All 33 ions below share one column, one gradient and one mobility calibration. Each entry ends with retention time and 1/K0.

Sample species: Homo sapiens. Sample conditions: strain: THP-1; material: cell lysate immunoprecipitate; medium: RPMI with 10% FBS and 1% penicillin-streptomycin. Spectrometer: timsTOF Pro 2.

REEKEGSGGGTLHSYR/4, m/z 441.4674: 9.5 min, 1/K0 0.786
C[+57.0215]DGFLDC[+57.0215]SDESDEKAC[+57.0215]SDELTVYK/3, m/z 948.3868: 46.1 min, 1/K0 0.986
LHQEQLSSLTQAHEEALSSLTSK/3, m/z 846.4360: 43.1 min, 1/K0 0.992
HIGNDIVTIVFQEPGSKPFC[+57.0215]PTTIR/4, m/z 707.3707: 58.9 min, 1/K0 0.956
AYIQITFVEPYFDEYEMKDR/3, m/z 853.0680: 64.7 min, 1/K0 0.986
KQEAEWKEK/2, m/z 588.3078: 1.5 min, 1/K0 0.864
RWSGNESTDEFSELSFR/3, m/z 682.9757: 46.5 min, 1/K0 0.837
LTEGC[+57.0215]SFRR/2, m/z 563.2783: 15.5 min, 1/K0 0.864
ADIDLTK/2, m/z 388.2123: 22.0 min, 1/K0 0.722
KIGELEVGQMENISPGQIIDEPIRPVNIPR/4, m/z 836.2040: 61.1 min, 1/K0 1.006
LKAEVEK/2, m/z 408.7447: 6.1 min, 1/K0 0.761
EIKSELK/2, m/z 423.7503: 10.1 min, 1/K0 0.789
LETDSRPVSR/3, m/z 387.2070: 13.2 min, 1/K0 0.734
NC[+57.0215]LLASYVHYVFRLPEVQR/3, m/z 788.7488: 63.9 min, 1/K0 0.999
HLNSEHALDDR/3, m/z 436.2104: 12.2 min, 1/K0 0.765
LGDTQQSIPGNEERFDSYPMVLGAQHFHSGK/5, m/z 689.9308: 47.2 min, 1/K0 0.910
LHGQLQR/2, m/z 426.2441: 2.8 min, 1/K0 0.764
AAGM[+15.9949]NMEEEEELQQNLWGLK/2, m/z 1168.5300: 57.4 min, 1/K0 1.199
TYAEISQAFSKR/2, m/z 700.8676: 32.5 min, 1/K0 1.013
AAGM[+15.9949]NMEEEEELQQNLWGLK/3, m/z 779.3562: 57.4 min, 1/K0 0.964
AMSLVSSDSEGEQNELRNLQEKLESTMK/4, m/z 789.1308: 59.9 min, 1/K0 0.980
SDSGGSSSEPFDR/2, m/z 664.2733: 19.4 min, 1/K0 0.899
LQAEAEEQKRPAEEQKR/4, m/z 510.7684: 12.0 min, 1/K0 0.784
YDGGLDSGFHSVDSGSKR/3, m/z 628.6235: 26.5 min, 1/K0 0.879
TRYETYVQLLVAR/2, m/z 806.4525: 49.5 min, 1/K0 1.070
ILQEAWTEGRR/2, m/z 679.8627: 28.1 min, 1/K0 0.966
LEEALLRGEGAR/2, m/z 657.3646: 28.0 min, 1/K0 0.947
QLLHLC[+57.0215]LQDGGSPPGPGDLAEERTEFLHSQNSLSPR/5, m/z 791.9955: 55.0 min, 1/K0 1.015
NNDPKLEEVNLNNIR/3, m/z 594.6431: 38.6 min, 1/K0 0.894
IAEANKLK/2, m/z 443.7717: 10.4 min, 1/K0 0.800
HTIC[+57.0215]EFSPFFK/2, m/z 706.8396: 47.6 min, 1/K0 0.967
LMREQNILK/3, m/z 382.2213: 23.5 min, 1/K0 0.715
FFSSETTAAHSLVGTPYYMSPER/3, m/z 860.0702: 51.0 min, 1/K0 0.948